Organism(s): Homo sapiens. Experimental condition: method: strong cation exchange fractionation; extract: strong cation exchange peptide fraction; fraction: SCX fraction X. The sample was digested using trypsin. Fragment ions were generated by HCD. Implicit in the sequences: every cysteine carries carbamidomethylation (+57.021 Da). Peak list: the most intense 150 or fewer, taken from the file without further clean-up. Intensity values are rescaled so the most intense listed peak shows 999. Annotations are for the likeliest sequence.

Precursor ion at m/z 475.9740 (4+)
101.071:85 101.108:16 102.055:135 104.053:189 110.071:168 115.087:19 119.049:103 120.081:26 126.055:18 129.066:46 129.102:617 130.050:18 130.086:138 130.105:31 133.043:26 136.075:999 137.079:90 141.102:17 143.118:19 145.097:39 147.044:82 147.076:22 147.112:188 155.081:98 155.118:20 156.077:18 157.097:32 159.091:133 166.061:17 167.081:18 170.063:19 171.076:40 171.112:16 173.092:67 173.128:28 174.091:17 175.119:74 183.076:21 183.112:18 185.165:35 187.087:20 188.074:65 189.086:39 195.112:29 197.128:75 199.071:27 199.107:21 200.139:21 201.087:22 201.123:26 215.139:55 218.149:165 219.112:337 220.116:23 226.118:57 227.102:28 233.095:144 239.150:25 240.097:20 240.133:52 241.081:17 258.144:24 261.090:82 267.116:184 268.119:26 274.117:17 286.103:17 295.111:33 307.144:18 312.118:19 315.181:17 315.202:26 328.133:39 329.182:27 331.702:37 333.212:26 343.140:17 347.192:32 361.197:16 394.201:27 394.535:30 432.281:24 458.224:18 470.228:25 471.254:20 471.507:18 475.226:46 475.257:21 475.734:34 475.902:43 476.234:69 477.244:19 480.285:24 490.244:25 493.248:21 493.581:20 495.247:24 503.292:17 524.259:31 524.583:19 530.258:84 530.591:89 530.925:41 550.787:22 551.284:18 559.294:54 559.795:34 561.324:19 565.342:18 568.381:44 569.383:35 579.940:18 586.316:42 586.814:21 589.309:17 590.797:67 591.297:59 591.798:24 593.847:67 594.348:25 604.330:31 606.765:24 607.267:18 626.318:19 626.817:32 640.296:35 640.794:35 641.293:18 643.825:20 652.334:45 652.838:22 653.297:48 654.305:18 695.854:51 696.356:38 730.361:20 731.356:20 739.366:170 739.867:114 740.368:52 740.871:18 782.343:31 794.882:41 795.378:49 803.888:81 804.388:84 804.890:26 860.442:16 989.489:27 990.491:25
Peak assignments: y1 +K = 147.112, y2 +A = 218.149, y3 +E = 347.192, y5 +KE = 604.330, y7 +QQ = 860.442, y8 +E = 989.489, y8^2+ = 495.247, y9^2+ +K = 559.294, y10^2+ +W = 652.334, y11^2+ +S = 695.854, y12^2+ +S = 739.366, y12^3+ = 493.248, y13^2+ +E = 803.888, y14^3+ +M = 579.940, b2 +YM = 295.111, y1-H2O = 129.102, y1-NH3 = 130.086, y2-H2O = 200.139, y2-NH3 = 201.123, y3-H2O = 329.182, y4-H2O = 458.224, y5-H2O = 586.316, y9-NH3^2+ = 550.787, y10-NH3^2+ = 643.825, y12-H2O^2+ = 730.361, y13-H2O^2+ = 794.882, y13-NH3^2+ = 795.378, a2 = 267.116, int EA-CO = 173.092, int EA-H2O = 183.076, int EA = 201.087, int ME-CO = 233.095, int KE-H2O = 240.133, int KE = 258.144, int ME = 261.090, int SW = 274.117, int WK = 315.181, immonium Q = 101.071, immonium K = 101.108, immonium E = 102.055, immonium M = 104.053, immonium Y = 136.075, immonium W = 159.091, y1-H2O 13C = 130.105, immonium Y 13C = 137.079, a2 13C = 268.119, y12^3+ 13C = 493.581, y9-NH3^2+ 13C = 551.284, y9^2+ 13C = 559.795, y10^2+ 13C = 652.838, y11^2+ 13C = 696.356, y12^2+ 13C = 739.867, y12^2+ 13C2 = 740.368, y12^2+ 13C3 = 740.871, y13^2+ 13C = 804.388, y13^2+ 13C2 = 804.890, y8 13C = 990.491
Best match: YMESSWKEQQKEEAK
Certainty: confident
Modified residues: none | Molecular formula: C82H125N21O29S | Mass error: -0.2 ppm | Organism: Homo sapiens | Neutral mass: 1899.867 Da